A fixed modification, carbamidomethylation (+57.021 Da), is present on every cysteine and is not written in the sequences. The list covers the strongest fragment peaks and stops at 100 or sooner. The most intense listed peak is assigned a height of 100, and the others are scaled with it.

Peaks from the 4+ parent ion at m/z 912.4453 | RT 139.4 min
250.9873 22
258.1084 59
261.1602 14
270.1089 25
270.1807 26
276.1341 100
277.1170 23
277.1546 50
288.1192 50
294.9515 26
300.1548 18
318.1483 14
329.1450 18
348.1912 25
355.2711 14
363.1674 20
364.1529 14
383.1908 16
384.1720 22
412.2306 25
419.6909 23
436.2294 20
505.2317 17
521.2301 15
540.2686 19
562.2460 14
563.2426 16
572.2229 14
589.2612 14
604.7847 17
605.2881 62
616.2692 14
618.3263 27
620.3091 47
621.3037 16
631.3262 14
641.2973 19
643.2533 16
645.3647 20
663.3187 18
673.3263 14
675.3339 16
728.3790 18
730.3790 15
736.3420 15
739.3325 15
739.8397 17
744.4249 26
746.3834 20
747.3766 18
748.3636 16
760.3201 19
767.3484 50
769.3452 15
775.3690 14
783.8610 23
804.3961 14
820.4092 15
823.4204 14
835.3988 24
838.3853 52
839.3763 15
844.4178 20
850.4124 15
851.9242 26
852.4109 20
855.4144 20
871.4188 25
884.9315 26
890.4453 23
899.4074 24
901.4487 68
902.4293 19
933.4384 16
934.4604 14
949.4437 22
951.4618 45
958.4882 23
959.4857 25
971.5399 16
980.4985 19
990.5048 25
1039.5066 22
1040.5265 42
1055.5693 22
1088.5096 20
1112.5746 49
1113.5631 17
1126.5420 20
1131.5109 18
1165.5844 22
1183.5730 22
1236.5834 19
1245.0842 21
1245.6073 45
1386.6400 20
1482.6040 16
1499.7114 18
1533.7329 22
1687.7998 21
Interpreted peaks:
* 1055.5693 = y9
* 276.1341 = b2 +FQ
* 363.1674 = b3 +S
* 521.2301 = b5 +SA
* 620.3091 = b6 +V
* 767.3484 = b7 +M(ox)
* 838.3853 = b8 +A
* 951.4618 = b9 +L
* 412.2306 = y7-NH3^2+
* 933.4384 = b9-H2O
Putative peptide: FQSSAVM(ox)ALQEACESYLVGLFEDTNLCVIHAK
Match probability: 90%
Modified residues: oxidation on M7
Calculated monoisotopic mass: 3645.7153 Da
Precursor mass error: +10.1 ppm
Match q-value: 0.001
Protein match: Histone H3.1t (H3-4, Q16695)
Position in protein: 85-116
Organism: Homo sapiens
Neutral mass: 3645.752 Da

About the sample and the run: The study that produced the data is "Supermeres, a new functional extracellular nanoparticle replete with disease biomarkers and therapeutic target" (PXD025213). This one is from Homo sapiens. Digestion enzyme: trypsin. Instrument: Q Exactive Plus; fragmentation: HCD.